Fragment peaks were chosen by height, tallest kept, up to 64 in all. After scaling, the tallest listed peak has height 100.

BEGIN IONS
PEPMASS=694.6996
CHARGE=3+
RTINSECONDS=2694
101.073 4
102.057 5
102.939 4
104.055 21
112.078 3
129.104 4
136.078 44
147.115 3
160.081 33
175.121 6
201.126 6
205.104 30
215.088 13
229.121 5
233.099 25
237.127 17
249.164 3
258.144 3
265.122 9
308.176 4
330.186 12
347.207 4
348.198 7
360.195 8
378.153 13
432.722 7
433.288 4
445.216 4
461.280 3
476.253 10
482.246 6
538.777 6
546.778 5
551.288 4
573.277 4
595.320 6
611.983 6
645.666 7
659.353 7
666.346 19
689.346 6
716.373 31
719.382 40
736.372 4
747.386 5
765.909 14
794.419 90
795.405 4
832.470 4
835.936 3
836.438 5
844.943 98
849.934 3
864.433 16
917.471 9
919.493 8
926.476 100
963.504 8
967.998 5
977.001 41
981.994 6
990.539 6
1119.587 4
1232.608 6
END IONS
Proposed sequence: VAHPTTEQVEASLPAFEQK
Match confidence: almost certain, 99%
Chemical formula: C92H144N24O31
Calculated monoisotopic mass: 2081.0429 Da
Intensity explained: 16%
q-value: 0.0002
Organism: Brochothrix thermosphacta
Precursor neutral mass: 2081.077 Da
Order not fixed by the main ion series: V1-H3, P4-E7, P14-A15, F16-Q18
Fragment matches: immonium Q = 101.073, immonium E = 102.057, y1-H2O = 129.104, y1 = 147.115, b3 = 308.176, y6(2+) = 360.195, b8(2+) = 432.722, b10(2+) = 546.778, y4 = 551.288, y6 = 719.382, b7 = 736.372, y7 = 832.470, a8 = 836.438, b8 = 864.433, y8 = 919.493, b9 = 963.504, y9 = 990.539, y10 = 1119.587, b12-H2O = 1232.608

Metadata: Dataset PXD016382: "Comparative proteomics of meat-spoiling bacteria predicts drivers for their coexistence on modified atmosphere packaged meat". Sample details: material: bacterial cells; medium: meat simulation medium; time: exponential growth phase. The proteins were cleaved with trypsin. Which instrument and fragmentation? Q Exactive HF-X and HCD.